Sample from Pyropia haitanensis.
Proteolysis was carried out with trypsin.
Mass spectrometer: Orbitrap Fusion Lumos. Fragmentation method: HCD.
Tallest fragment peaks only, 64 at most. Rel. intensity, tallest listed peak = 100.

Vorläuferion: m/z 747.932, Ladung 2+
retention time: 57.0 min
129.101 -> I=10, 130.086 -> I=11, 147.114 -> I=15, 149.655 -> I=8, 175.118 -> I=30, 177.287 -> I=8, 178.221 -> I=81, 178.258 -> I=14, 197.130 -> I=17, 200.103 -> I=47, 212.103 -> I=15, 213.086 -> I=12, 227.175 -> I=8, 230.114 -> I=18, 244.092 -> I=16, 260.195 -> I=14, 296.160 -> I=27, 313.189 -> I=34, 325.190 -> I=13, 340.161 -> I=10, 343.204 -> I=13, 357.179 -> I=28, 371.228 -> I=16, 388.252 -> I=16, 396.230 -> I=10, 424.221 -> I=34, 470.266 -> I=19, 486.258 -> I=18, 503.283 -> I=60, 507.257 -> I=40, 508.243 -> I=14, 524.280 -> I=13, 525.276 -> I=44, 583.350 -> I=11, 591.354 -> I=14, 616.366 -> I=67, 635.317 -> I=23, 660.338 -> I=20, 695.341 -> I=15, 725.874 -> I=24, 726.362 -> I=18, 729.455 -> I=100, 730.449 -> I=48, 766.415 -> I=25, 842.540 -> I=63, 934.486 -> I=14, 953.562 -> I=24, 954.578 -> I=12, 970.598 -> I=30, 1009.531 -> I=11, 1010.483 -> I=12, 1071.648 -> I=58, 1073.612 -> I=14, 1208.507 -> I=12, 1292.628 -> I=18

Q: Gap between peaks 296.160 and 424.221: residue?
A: The residue matching the gap of 128.061 is glutamine (Q), residue mass 128.059.

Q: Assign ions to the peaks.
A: {"y1 +K": 147.114, "y2 +I": 260.195, "y3 +Q": 388.252, "y4 +D": 503.283, "y5 +I": 616.366, "y6 +I": 729.455, "y7 +I": 842.540, "y8 +Q": 970.598, "y9 +T": 1071.648, "b3 +(pyro)-QLA": 296.160, "b4 +Q": 424.221, "b5 +T": 525.276, "b7 +QI": 766.415, "y1-17": 130.086, "y3-17": 371.228, "y4-17": 486.258, "y8-17": 953.562, "y10-18^2": 591.354, "b5-18": 507.257, "b5-17": 508.243, "b6-18": 635.317, "a2": 197.130, "internal AQ": 200.103, "internal QT-18": 212.103, "internal II": 227.175, "internal QT": 230.114, "internal DQ": 244.092, "internal LAQ": 313.189, "internal IDQ": 357.179, "internal IIDQ": 470.266}

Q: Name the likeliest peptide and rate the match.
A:
1. (pyro)-QLAQTQIIIDQIK (firm)

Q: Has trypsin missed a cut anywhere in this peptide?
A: Zero missed sites.

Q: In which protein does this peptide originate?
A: ATP synthase subunit b, chloroplastic (atpF, Q1XDP3, Pyropia yezoensis), residues 87 to 99 (not unique: other genes encoding it, 1).

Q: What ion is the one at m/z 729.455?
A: The ion observed at m/z 729.455 is y6. It represents the last 6 residues (IIDQIK), charge 1+.

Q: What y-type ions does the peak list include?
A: y1, y2, y3, y4, y5, y6, y7, y8 and y9.